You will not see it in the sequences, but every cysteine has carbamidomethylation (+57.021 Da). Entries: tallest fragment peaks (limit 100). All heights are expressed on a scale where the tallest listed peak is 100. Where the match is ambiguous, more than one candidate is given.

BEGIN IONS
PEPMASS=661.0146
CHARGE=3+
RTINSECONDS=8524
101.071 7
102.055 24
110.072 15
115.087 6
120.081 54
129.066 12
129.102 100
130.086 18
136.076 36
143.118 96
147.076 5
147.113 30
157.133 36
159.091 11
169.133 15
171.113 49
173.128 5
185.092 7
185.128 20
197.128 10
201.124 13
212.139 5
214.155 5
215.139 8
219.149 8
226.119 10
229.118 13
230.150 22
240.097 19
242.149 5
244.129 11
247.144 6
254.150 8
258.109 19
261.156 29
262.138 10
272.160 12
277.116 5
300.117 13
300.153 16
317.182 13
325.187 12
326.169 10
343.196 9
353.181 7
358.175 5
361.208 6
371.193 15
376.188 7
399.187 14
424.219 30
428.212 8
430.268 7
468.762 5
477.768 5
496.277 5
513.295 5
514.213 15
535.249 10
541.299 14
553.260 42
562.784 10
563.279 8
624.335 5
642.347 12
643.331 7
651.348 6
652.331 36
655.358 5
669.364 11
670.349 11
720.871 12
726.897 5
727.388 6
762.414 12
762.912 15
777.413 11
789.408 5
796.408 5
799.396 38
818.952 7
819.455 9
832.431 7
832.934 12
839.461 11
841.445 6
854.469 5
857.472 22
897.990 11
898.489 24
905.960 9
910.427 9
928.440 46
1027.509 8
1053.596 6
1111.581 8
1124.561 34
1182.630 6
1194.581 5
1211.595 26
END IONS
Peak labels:
imm. Q 101.071
imm. E 102.055
imm. F 120.081
y1-H2O 129.102
y1-NH3 130.086
imm. Y 136.076
a2 143.118
y1 147.113
internal PV-CO 169.133
b2 171.113
internal SP 185.092
internal PV 197.128
internal VE-CO 201.124
internal TK-H2O 212.139
internal QL-CO 214.155
internal LT 215.139
internal FV-CO 219.149
internal VE 229.118
internal TK 230.150
internal EQ-H2O 240.097
internal QL 242.149
y2-NH3 244.129
internal FV 247.144
internal EQ 258.109
y2 261.156
a3 272.160
internal EF 277.116
b3 300.153
internal TKS 317.182
internal QLT-H2O 325.187
internal PVE 326.169
internal QLT 343.196
internal LEQ-H2O 353.181
internal VEF-H2O 358.175
internal LEQ 371.193
internal VEF 376.188
y3 424.219
b4 428.212
internal LTKS 430.268
b9-H2O++ 468.762
b9++ 477.768
y4-H2O 535.249
b5 541.299
y4 553.260
y9++ 562.784
b6-H2O 624.335
b6 642.347
y5 652.331
y11++ 670.349
y12++ 720.871
y13++ 777.413
y6 799.396
y14-H2O++ 832.431
y14-NH3++ 832.934
b8-H2O 839.461
y14++ 841.445
b8 857.472
y15++ 905.960
y7-H2O 910.427
y7 928.440
y8 1027.509
b10 1053.596
y9 1124.561
b11 1182.630
y10 1211.595
Candidate sequences:
#1 GLEQLTKSPVEFVEYNK (0.99)
PTMs: none | Theoretical neutral mass: 1980.0204 Da | Precursor error: +0.8 ppm | Backbone bonds with an ion: 15 of 16 | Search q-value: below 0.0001 | Order not shown by the fragments: G1-L2

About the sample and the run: Species of origin: Homo sapiens. Conditions of this sample: material: brain; extract: sarkosyl-insoluble fraction; clinical group: Parkinson's disease; method: label-free LC-MS/MS, Q Exactive Plus. Protease: trypsin. Fragmentation was done with HCD.